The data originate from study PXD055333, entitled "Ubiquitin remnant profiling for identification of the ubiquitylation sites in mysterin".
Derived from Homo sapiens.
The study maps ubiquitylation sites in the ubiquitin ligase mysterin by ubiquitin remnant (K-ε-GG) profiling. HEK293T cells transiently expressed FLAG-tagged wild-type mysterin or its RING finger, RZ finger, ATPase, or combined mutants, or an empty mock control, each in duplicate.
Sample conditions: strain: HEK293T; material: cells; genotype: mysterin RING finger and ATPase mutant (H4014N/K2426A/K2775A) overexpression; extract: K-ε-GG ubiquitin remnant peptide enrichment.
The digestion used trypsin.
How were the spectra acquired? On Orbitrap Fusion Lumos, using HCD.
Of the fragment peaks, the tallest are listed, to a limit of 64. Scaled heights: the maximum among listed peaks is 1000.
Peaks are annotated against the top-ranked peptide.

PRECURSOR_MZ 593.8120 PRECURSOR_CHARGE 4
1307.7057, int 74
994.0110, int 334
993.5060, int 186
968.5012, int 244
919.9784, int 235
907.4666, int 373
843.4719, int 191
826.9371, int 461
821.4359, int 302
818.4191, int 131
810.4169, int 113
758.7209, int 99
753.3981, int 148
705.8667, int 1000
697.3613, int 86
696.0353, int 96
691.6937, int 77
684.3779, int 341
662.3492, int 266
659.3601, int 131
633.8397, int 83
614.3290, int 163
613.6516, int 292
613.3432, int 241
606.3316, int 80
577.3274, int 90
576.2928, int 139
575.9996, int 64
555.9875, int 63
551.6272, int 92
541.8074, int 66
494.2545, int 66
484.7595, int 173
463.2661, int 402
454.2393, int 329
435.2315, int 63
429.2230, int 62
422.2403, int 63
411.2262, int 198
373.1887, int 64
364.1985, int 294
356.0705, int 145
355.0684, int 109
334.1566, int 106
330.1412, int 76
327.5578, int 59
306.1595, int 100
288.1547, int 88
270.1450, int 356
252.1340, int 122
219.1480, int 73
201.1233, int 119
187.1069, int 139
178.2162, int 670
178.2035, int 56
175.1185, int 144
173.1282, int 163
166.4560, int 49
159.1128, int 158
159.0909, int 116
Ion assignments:
mz,ion
175.1185,y1
613.3432,y5
684.3779,y6
821.4359,y7
411.2262,y7^2
968.5012,y8
484.7595,y8^2
633.8397,y11^2
662.3492,y12^2
705.8667,y13^2
826.9371,y14^2
551.6272,y14^3
919.9784,y15^2
613.6516,y15^3
993.5060,y16^2
187.1069,b2
288.1547,b3
697.3613,y13-NH3^2
818.4191,y14-NH3^2
270.1450,b3-H2O
159.1128,a2
173.1282,int. TV-CO
201.1233,int. TV
306.1595,int. FW-CO
330.1412,int. SGNA
334.1566,int. FW
429.2230,int. WK[+114.0429]
576.2928,int. FWK[+114.0429]
159.0909,imm. W
994.0110,y16^2 M+1
Peptide call: VSTVFWK[+114.0429]SGNALFHASTLHR
Estimated confidence: 99%
Other candidates: none in contention
Molecular formula: C108H162N32O29 | Explained intensity: 59% | Protein match: Eukaryotic translation initiation factor 3 subunit A (EIF3A, Q14152) | Position in protein: 279-298